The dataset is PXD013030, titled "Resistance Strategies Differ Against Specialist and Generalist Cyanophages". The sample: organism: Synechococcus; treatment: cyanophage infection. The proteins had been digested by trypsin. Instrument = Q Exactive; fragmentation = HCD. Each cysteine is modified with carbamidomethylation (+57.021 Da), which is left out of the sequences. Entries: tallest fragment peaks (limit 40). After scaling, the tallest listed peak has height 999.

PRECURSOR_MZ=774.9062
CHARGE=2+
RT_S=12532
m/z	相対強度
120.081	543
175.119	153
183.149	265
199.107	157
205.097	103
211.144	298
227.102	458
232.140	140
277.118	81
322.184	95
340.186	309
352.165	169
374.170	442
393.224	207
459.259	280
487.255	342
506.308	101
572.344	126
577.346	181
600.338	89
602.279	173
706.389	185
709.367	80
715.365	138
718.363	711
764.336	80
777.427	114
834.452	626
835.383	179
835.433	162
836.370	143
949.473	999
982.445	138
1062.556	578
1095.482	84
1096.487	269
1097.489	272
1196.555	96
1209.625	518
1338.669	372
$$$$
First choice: LPEFLDGAEAIAFR
Conf.: 0.99
Mods: none
Monoisotopic mass: 1547.7984 Da
Order not fixed by the main ion series: none
Assigned peaks: 120.08 is immonium F; 175.12 is y1; 183.15 is a2; 199.11 is internal PE-CO; 211.14 is b2; 227.10 is internal PE; 277.12 is internal EF; 322.18 is y2; 340.19 is b3; 374.17 is internal PEF; 393.22 is y3; 459.26 is a4; 487.26 is b4; 506.31 is y4; 572.34 is a5; 577.35 is y5; 600.34 is b5; 602.28 is internal PEFLD; 706.39 is y6; 715.37 is b6; 718.36 is y13++; 777.43 is y7; 834.45 is y8; 949.47 is y9; 1062.56 is y10; 1209.63 is y11; 1338.67 is y12